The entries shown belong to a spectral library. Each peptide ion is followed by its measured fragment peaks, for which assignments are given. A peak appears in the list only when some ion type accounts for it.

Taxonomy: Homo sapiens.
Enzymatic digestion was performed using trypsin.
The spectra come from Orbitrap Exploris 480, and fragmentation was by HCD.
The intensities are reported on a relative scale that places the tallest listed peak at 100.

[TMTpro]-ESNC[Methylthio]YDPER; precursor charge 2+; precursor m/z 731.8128
401.214=100 y3
175.119=40 y1
384.188=16 y3-NH3
227.103=7 int(PE)
1062.420=6 b6
635.332=6 b3
136.076=5 immonium Y
305.215=5 whole tag
199.108=5 int(PE-CO)
406.262=4 a1
383.204=4 y3-H2O
434.257=4 b1
112.087=4 immonium R-NH3
287.135=3 y2-NH3
756.331=3 a4
158.093=3 y1-NH3
499.215=3 y4-NH3
784.331=2 b4
947.393=2 b5
Confidence in the match: secure, 98%

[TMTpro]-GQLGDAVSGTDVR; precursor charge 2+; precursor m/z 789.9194
274.187=100 y2
175.119=30 y1
804.420=30 y8
775.428=12 b5
490.295=11 b2
305.215=11 whole tag
257.161=8 y2-NH3
846.465=7 b6
1089.557=6 y11
362.235=6 b1
603.379=4 b3
158.093=4 y1-NH3
Confidence in the match: secure, 99%

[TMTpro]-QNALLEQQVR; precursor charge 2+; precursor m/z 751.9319
175.119=100 y1
731.438=59 b4
530.305=48 y4
305.215=46 whole tag
618.354=45 b3
433.274=43 b1
158.093=34 y1-NH3
844.523=31 b5
547.317=29 b2
434.258=27 y7-H2O++
1070.597=25 y9
659.351=22 y5
405.279=22 a1
590.358=20 a3
112.087=19 immonium R-NH3
973.568=19 b6
772.436=18 y6
885.517=17 y7
956.553=17 y8
299.172=15 int(NAL)
257.162=14 y2-NH3
513.279=14 y4-NH3
703.442=12 a4
743.420=12 prec-NH3++
512.295=12 y4-H2O
274.188=11 y2
Confidence in the match: secure, 99%

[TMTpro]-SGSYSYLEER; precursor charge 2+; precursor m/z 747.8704
175.119=100 y1
304.162=85 y2
136.076=79 immonium Y
786.396=43 b5
305.214=34 whole tag
949.463=22 b6
768.387=22 b5-H2O
158.093=21 y1-NH3
699.367=14 b4
392.247=14 b1
112.087=14 immonium R-NH3
536.300=13 b3
287.135=12 y2-NH3
1103.498=11 y9
433.205=10 y3
416.178=9 y3-NH3
758.401=8 a5
Confidence in the match: secure, 99%

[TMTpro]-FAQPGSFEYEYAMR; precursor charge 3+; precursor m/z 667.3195
452.283=100 b1
523.320=90 b2
120.081=75 immonium F
651.378=69 b3
136.076=48 immonium Y
832.365=40 y6
175.119=35 y1
540.260=32 y4
155.082=30 int(PG)
242.114=29 int(PGS)
305.215=21 whole tag
207.113=21 int(SF-CO)
424.288=21 a1
293.114=20 int(EY)
961.406=20 y7
623.384=19 a3
669.305=18 y5
289.133=16 y2-NH3
265.119=15 int(EY-CO)
224.103=14 int(PGS-H2O)
377.197=12 y3
1252.534=11 y10
360.171=10 y3-NH3
277.119=10 int(FE)
1349.587=9 y11
1109.483=8 y8 M+1
1195.509=8 y9
495.325=7 a2
306.159=7 y2
1108.478=7 y8
275.103=7 int(EY-H2O)
235.108=7 int(SF)
523.234=6 y4-NH3
364.151=5 int(SFE)
249.123=5 int(FE-CO)
875.466=5 b6-NH3
805.454=5 b5
943.399=5 y7-H2O
112.087=5 immonium R-NH3
874.474=5 b6-H2O
Confidence in the match: secure, 99%